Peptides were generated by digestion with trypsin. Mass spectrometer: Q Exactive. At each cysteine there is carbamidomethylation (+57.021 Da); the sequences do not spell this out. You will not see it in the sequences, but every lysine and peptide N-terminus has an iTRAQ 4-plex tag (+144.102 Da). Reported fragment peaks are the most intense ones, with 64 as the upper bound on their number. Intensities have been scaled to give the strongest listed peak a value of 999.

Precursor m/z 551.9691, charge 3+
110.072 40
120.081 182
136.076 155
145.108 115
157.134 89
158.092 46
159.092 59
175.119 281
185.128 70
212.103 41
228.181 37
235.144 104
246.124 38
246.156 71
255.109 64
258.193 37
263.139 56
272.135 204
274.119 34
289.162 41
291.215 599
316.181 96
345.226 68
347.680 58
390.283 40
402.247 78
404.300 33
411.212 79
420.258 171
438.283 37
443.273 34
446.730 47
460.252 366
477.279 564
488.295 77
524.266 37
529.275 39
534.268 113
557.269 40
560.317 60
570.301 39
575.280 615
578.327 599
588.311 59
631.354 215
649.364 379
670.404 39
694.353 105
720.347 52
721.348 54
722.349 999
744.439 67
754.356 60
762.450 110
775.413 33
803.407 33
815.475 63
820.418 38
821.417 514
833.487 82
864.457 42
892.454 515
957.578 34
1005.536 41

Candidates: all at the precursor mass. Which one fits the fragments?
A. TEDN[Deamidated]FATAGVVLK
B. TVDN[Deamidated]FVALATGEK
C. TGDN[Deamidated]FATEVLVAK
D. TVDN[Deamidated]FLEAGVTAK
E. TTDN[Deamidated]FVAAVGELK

B, that is, TVDN[Deamidated]FVALATGEK. Tally of matched b and y ions: 3 for A, 15 for B, 2 for C, 6 for D and 4 for E.

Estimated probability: 99%
Ion assignments: 120.081 = Imm-F, 145.108 = tag ion, 157.134 = internal-AL-CO, 185.128 = internal-AL, 246.156 = b1, 291.215 = y1, 316.181 = y5-H2O²⁺, 345.226 = b2, 402.247 = y2-H2O, 420.258 = y2, 460.252 = b3, 477.279 = y3, 557.269 = b4-H2O, 560.317 = y4-H2O, 575.280 = b4, 578.327 = y4, 631.354 = y5-H2O, 649.364 = y5, 694.353 = a5, 722.349 = b5, 744.439 = y6-H2O, 762.450 = y6, 803.407 = b6-H2O, 815.475 = y7-H2O, 821.417 = b6, 833.487 = y7, 864.457 = a7, 892.454 = b7, 1005.536 = b8